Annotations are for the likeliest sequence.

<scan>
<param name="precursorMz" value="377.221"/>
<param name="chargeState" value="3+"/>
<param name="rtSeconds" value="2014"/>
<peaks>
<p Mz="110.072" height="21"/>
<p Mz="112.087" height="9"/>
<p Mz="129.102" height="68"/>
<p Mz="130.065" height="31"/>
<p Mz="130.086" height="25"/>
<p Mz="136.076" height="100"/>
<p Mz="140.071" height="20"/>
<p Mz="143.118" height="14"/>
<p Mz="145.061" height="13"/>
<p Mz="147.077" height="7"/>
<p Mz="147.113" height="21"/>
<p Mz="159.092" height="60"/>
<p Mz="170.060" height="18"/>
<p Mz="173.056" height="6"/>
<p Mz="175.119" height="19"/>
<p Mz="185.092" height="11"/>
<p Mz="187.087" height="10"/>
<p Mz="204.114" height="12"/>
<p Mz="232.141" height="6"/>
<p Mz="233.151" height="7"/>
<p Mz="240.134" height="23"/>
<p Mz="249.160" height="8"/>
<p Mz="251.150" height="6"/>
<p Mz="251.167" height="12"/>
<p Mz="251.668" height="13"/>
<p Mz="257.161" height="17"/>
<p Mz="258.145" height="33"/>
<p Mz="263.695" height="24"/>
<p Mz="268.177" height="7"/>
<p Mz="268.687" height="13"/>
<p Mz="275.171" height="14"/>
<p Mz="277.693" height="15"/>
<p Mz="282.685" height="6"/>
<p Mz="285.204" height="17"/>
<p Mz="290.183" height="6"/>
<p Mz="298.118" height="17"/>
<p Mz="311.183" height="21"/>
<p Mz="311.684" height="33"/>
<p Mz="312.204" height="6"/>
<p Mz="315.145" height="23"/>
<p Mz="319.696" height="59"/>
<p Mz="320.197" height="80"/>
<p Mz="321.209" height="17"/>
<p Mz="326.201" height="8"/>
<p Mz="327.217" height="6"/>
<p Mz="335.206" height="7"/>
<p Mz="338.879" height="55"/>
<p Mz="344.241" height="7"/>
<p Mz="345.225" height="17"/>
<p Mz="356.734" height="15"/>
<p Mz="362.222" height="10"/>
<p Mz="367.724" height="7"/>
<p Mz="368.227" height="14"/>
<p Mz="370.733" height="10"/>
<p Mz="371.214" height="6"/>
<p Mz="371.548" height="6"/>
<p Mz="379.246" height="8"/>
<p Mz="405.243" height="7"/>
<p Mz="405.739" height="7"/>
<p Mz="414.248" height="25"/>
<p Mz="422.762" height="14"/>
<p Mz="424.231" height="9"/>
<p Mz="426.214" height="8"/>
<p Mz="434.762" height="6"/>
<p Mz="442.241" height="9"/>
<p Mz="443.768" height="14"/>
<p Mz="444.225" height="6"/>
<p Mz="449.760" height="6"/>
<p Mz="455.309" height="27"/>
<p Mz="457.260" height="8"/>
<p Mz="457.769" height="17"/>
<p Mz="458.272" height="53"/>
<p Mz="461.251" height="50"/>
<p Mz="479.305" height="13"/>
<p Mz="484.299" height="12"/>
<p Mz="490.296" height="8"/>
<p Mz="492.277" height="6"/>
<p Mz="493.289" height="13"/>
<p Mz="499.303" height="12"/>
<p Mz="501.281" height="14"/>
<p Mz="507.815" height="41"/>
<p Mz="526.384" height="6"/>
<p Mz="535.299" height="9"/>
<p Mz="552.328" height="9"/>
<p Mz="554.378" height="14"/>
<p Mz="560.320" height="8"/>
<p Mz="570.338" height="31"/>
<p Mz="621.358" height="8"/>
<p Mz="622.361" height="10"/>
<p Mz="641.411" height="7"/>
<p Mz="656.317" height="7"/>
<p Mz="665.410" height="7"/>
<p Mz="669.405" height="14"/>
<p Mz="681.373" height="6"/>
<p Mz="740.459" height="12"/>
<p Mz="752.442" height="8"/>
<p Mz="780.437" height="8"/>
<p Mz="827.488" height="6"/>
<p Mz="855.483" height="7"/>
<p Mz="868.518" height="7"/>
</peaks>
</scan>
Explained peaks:
147.113	y1+ +K
275.171	y2+ +Q
461.251	y3+ +W
560.320	y4+ +V
422.762	y6++ +RK
479.305	y7++ +I
507.815	y8++ +G
338.879	y8+++
173.056	b2+ +DG
442.241	b4+ +IR
570.338	b5+ +K
669.405	b6+ +V
335.206	b6++
855.483	b7+ +W
492.277	b8++ +Q
129.102	y1-H2O+
130.086	y1-NH3+
257.161	y2-H2O+
444.225	y3-NH3+
827.488	y6-NH3+
414.248	y6-NH3++
499.303	y8-NH3++
424.231	b4-H2O+
552.328	b5-H2O+
326.201	b6-H2O++
145.061	a2+
258.145	a3+
641.411	a6+
371.214	p-H2O+++
371.548	p-NH3+++
327.217	internal GIR
455.309	internal GIRK
112.087	immonium R-NH3
159.092	immonium W
Top candidate: DGIRKVWQK
Est. probability: 99%
Share of listed intensity explained: 38%; Protein's organism: Homo sapiens; Order not fixed by the main ion series: none

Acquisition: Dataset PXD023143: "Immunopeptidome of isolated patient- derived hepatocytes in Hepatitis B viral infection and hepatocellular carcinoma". The sample is from Homo sapiens. Experimental condition: extract: HLA-I bound peptides (immunoprecipitation). These are peptides measured without any protease digest. Peptides were fragmented with HCD and the spectra were recorded on Orbitrap Fusion Lumos.